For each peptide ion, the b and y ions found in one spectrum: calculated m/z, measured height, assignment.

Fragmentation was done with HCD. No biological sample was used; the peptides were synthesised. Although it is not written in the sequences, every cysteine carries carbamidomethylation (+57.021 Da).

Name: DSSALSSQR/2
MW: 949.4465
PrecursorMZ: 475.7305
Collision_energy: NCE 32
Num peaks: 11
175.119 36 y1
203.066 12 b2
290.098 3 b3
303.178 3 y2
361.135 4 b4
390.210 18 y3
477.242 100 y4
590.326 84 y5
661.363 42 y6
748.395 46 y7
835.427 8 y8

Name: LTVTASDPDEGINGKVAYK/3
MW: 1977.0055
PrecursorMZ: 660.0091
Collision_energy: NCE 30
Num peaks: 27
147.113 11 y1
215.139 39 b2
310.176 11 y2
314.207 1 b3
381.213 13 y3
415.255 4 b4
475.277 2 y9^2+
480.282 7 y4
486.292 2 b5
539.798 6 y10^2+
597.312 3 y11^2+
645.838 100 y12^2+
665.398 7 y6
703.352 16 y13^2+
746.868 39 y14^2+
779.441 16 y7
782.386 40 y15^2+
832.910 64 y16^2+
882.444 29 y17^2+
892.525 2 y8
932.968 8 y18^2+
949.547 13 y9
1078.589 7 y10
1193.616 2 y11
1290.669 22 y12
1405.696 3 y13
1492.728 4 y14

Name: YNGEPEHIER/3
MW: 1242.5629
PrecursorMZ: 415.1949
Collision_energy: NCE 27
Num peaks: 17
175.119 6 y1
277.656 12 y4^2+
278.114 6 b2
304.162 6 y2
335.135 1 b3
342.177 2 y5^2+
390.704 100 y6^2+
417.246 11 y3
455.225 1 y7^2+
464.178 1 b4
483.736 15 y8^2+
540.757 11 y9^2+
554.305 18 y4
683.347 7 y5
780.400 42 y6
909.442 1 y7
966.464 1 y8

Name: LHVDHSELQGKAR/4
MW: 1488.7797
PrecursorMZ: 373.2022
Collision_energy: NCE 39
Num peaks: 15
175.119 100 y1
216.140 8 y4^2+
246.156 81 y2
251.150 38 b2
345.172 7 b6^2+
350.219 7 b3
374.251 18 y3
409.693 9 b7^2+
431.272 88 y4
465.246 8 b4
559.331 47 y5
672.415 19 y6
801.458 9 y7
818.379 7 b7
888.490 8 y8

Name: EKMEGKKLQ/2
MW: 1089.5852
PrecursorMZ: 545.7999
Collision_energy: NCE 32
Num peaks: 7
147.076 100 y1
258.145 12 b2
260.160 24 y2
388.255 24 y3
573.372 18 y5
702.414 21 y6
944.523 28 b8

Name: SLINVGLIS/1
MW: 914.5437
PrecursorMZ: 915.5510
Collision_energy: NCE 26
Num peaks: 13
201.123 19 b2
219.134 6 y2
314.207 22 b3
332.218 2 y3
389.239 4 y4
428.250 67 b4
488.308 15 y5
527.319 86 b5
584.340 75 b6
602.351 11 y6
697.424 100 b7
715.435 4 y7
810.508 40 b8

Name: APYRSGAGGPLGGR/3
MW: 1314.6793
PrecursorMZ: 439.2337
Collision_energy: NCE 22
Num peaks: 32
169.097 9 b2
175.119 1 y1
232.140 3 y2
244.634 1 b4^2+
250.153 66 y5^2+
278.664 14 y6^2+
288.150 1 b5^2+
289.162 36 y3
307.174 4 y7^2+
316.661 5 b6^2+
342.693 1 y8^2+
352.180 9 b7^2+
380.690 6 b8^2+
402.246 23 y4
409.201 26 b9^2+
457.728 10 b10^2+
488.262 1 b4
492.770 6 y11^2+
499.299 33 y5
514.270 5 b11^2+
542.780 1 b12^2+
556.320 6 y6
574.302 100 y12^2+
575.294 7 b5
613.342 15 y7
622.828 70 y13^2+
632.315 6 b6
684.379 1 y8
703.352 15 b7
760.374 12 b8
817.395 38 b9
828.432 1 y10